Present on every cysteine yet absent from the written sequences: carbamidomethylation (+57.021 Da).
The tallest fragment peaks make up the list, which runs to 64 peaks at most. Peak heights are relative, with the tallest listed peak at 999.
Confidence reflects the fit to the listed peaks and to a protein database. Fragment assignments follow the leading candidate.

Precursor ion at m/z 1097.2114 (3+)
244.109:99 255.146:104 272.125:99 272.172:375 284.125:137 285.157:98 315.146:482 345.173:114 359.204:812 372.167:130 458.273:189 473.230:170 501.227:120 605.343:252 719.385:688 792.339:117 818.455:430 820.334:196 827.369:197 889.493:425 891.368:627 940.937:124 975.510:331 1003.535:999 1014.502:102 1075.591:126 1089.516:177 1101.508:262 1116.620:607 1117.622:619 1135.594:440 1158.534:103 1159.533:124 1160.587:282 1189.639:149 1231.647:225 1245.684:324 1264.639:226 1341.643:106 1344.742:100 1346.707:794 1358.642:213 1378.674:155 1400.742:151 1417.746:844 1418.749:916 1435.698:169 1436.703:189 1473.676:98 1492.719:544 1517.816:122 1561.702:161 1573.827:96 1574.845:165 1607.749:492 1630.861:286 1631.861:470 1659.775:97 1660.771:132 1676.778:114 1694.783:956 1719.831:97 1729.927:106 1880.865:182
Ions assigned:
272.172	y2 +PR
359.204	y3 +S
458.273	y4 +V
605.343	y5 +F
719.385	y6 +N
818.455	y7 +V
889.493	y8 +A
1003.535	y9 +N
1116.620	y10 +I
1346.707	y12 +TE
1417.746	y13 +A
1573.827	y15 +GV
1630.861	y16 +G
1729.927	y17 +V
272.125	b3 +AAE
820.334	b7
891.368	b8 +A
1101.508	b10 +PL
1158.534	b11 +G
1358.642	b13 +SL
1473.676	b14 +N[Deamidated]
1659.775	b16 +SV
255.146	y2-NH3
827.369	b8-CH4SO
792.339	a7
285.157	int(NAV)
1117.622	y10 13C
1159.533	b11 13C
1418.749	y13 13C
1631.861	y16 13C
1660.771	b16 13C
Potential peptides:
1. AAEYM[Oxidation]THAPLGSLN[Deamidated]SVGGVATEINAVNFVSPR (good, 95%)
Modifications: oxidation on M5 and deamidation on N14 | Error: +1.2 ppm | Protein's organism: Chlamydomonas reinhardtii | Measured neutral mass: 3288.612 Da | Order taken from the database: A1-E3, Y4-H7, P9-L10, S12-L13, G18-V19, T21-E22, P31-R32

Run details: Material from Chlamydomonas reinhardtii was analysed. Enzymatic digestion was performed using trypsin. Mass spectrometer: Orbitrap Exploris 480.